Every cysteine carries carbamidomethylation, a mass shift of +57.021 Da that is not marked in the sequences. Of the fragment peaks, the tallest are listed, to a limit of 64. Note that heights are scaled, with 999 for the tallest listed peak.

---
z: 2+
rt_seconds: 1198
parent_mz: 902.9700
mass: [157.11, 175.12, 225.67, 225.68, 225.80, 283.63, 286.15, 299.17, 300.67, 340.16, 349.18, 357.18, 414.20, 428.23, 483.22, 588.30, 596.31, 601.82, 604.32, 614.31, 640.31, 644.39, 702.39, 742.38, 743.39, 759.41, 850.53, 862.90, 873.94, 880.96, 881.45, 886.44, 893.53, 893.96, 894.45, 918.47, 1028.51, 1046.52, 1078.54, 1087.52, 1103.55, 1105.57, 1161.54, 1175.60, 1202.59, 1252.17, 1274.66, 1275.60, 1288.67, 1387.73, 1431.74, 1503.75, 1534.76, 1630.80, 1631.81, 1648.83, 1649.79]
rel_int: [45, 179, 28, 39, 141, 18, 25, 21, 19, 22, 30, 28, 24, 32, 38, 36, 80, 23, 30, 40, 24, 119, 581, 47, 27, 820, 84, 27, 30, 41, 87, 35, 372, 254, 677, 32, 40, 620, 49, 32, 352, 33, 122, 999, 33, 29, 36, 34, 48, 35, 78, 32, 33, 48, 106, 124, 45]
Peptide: RNFILDQTN[Deamidated]VSAAAQR
Match confidence: 99%
Mods: deamidation on N9; Calculated mass: 1803.9228 Da; Bonds covered: 11 of 15; Protein's organism: Homo sapiens; Measured neutral mass: 1803.925 Da; Stretches of unproven order: T8-N9, S11-A13, A14-Q15
Fragment annotation:
- 175.12: y1 +R
- 702.39: y7
- 918.47: y9 +TN[Deamidated]
- 1046.52: y10 +Q
- 1161.54: y11 +D
- 1274.66: y12 +L
- 1387.73: y13 +I
- 1534.76: y14 +F
- 1648.83: y15 +N
- 644.39: b5
- 759.41: b6 +D
- 1103.55: b9 +QTN[Deamidated]
- 601.82: b10++ +V
- 1431.74: b13 +SAA
- 1630.80: b15 +AQ
- 157.11: y1-H2O
- 286.15: y2-NH3
- 357.18: y3-NH3
- 428.23: y4-NH3
- 1028.51: y10-H2O
- 1631.81: y15-NH3
- 742.38: b6-NH3
- 893.96: p-H2O++
- 894.45: p-NH3++

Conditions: Organism of origin: Homo sapiens. Sample conditions: run type: fraction series; strain: HEK293; material: cells; fraction: 18. Digest: trypsin. Precursors were fragmented using HCD.